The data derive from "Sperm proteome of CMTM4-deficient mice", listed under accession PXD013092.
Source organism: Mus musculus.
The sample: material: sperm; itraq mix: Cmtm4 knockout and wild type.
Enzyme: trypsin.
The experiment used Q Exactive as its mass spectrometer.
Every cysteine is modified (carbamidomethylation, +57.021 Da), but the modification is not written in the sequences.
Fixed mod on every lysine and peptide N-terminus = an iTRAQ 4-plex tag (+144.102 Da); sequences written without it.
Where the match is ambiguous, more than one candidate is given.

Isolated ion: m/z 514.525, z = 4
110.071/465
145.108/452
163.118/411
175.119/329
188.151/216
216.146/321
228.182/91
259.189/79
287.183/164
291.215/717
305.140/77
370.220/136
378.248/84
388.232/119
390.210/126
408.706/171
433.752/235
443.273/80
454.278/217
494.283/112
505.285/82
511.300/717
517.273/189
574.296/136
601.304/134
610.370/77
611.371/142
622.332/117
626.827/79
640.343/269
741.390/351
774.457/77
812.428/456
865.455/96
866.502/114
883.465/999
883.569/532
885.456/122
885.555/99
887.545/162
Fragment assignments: y1 +R (175.119), y4 +AGS (390.210), y6 +PN (601.304), b8-H2O^2+ (626.827), imm(H) (110.071), tag ion (145.108)
Leading candidate: KNNIHCNTIAPNAGSR
Reliability: 60%
Measured neutral mass: 2054.071 Da